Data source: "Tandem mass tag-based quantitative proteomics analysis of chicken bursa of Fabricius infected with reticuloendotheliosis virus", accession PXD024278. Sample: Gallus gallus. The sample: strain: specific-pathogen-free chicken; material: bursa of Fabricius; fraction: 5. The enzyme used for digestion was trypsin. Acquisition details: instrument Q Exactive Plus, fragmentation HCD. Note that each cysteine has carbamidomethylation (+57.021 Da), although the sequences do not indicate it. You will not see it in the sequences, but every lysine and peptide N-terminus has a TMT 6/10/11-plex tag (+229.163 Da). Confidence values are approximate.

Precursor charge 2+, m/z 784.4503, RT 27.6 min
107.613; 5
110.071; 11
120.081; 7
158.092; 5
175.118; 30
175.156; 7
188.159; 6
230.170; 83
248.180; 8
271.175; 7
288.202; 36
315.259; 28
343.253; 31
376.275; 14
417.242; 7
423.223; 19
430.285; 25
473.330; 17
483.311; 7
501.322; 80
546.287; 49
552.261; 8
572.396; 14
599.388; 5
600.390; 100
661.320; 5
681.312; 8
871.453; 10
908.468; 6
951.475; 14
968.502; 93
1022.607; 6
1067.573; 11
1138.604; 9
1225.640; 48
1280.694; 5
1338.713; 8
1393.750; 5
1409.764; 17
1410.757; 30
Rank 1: ISAVPPLDEELR
Reliability: high, 99%
Alternatives: nothing close
Modifications: only the fixed ones
Elemental formula: C67[13C]4H119N16[15N]O22
Calculated mass: 1566.8820 Da
Bond coverage: 10 of 11
Protein match: Rab3 GTPase-activating protein catalytic subunit (RAB3GAP1, A0A8V0ZAZ7)
Order not shown by the fragments: P6-L7
Ion assignments:
107.613; 5 (?)
110.071; 11 (?)
120.081; 7 (?)
158.092; 5 (y1-NH3)
175.118; 30 (y1)
175.156; 7 (?)
188.159; 6 (?)
230.170; 83 (intact tag)
248.180; 8 (?)
271.175; 7 (y2-NH3)
288.202; 36 (y2)
315.259; 28 (a1)
343.253; 31 (b1)
376.275; 14 (?)
417.242; 7 (y3)
423.223; 19 (int(PPLD))
430.285; 25 (b2)
473.330; 17 (a3)
483.311; 7 (b3-H2O)
501.322; 80 (b3)
546.287; 49 (y4)
552.261; 8 (int(PPLDE))
572.396; 14 (a4)
599.388; 5 (?)
600.390; 100 (b4)
661.320; 5 (y5)
681.312; 8 (int(PPLDEE))
871.453; 10 (y7)
908.468; 6 (?)
951.475; 14 (y8-NH3)
968.502; 93 (y8)
1022.607; 6 (b8)
1067.573; 11 (y9)
1138.604; 9 (y10)
1225.640; 48 (y11)
1280.694; 5 (b10)
1338.713; 8 (?)
1393.750; 5 (?)
1409.764; 17 (?)
1410.757; 30 (?)